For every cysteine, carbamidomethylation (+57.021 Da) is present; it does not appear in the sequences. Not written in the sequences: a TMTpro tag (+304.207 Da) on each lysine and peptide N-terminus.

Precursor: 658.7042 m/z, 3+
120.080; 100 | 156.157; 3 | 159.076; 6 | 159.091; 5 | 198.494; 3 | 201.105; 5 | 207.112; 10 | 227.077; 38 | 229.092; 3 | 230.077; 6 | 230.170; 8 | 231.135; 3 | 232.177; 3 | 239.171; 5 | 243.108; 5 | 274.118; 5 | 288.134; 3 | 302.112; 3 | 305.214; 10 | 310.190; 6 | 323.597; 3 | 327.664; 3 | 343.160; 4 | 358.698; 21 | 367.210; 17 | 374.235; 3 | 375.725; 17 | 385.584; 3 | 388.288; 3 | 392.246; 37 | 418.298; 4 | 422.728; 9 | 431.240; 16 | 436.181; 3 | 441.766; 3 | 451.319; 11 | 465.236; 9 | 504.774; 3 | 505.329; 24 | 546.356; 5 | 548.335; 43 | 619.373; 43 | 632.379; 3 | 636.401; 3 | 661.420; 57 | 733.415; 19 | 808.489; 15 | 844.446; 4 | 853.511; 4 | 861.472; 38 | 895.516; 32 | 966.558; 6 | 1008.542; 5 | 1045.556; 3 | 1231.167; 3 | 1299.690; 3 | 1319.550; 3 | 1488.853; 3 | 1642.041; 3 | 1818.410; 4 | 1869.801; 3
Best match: SLNNQFASFID(-h2o)K [90%]
Mods: dehydration on D11
Monoisotopic mass: 1973.0868 Da
Intensity explained: 63%
From protein: Keratin, type II cytoskeletal 1 (KRT1, P04264)
Location: 186-197
Assigned peaks:
immonium F	120.080
internal AS	159.076
internal NN	229.092
internal NQ	243.108
tag ion	305.214
b1	392.246
y1	451.319
b2	505.329
y2	548.335
b3	619.373
y3	661.420
b4	733.415
y4	808.489
b5-NH3	844.446
b5	861.472
y5	895.516
y6	966.558
b6	1008.542

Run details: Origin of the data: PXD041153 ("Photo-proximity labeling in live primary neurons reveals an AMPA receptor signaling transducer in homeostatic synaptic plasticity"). This sample is of Rattus norvegicus origin. Conditions of this sample: material: primary neurons. Peptides were produced with trypsin as the protease. Analysis was carried out on Orbitrap Exploris 480. Multiply charged fragments may be listed at their singly charged m/z, since the data were charge-deconvoluted.